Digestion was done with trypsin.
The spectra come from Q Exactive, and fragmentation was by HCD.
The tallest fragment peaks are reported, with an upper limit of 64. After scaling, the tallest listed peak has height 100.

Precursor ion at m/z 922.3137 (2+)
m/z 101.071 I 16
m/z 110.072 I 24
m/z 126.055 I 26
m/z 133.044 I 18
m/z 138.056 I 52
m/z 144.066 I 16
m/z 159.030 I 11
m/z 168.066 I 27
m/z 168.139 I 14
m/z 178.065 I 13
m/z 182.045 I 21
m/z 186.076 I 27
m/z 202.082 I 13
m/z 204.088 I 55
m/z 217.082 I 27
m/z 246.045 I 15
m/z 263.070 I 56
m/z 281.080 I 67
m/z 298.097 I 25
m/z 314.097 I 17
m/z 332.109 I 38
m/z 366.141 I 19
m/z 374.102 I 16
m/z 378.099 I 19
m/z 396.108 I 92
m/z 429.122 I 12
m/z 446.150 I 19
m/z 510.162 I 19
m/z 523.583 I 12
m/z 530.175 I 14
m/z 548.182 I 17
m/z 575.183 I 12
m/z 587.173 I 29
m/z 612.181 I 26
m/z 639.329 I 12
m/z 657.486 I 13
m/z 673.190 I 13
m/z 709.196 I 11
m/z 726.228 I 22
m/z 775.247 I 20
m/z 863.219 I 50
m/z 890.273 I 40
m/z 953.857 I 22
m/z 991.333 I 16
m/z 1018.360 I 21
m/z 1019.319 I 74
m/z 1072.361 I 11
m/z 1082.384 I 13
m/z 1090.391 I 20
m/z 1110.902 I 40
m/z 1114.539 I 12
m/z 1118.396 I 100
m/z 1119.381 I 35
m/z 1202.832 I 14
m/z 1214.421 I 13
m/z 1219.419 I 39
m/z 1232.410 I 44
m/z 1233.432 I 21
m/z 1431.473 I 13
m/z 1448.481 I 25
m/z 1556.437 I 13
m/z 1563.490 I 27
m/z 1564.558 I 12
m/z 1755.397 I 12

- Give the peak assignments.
  y2+ = 281.080; y3+ = 396.108; y5+ = 612.181; y6+ = 726.228; b2+ = 298.097; b4+ = 587.173; b6+ = 775.247; b7+ = 890.273; b8+ = 1019.319; b8++ = 510.162; b9+ = 1118.396; b10+ = 1232.410; b12+ = 1448.481; y2-CH4SO+ = 217.082; y2-H2O+ = 263.070; y3-CH4SO+ = 332.109; y3-H2O+ = 378.099; y5-CH4SO+ = 548.182; y6-NH3+ = 709.196; b10-H2O+ = 1214.421; b12-NH3+ = 1431.473; a9+ = 1090.391; int(NS) = 202.082; int(NSED) = 446.150; imm(H) = 110.072; imm(C(cam)) = 133.044

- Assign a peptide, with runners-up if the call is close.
  HC(cam)EC(cam)STDEVNSEDM(ox)D
Estimated probability: 99%

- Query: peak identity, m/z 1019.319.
  The signal at m/z 1019.319 is annotated b8+: the first 8 residues (HCECSTDE), charge 1+.

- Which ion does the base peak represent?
  m/z 1118.396 corresponds to b9+, i.e. the first 9 residues (HCECSTDEV), charge 1+.

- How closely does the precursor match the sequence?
  Since the calculated m/z is 922.3062, the error works out to +8.1 ppm.

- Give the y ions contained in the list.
  y2, y3, y5 and y6.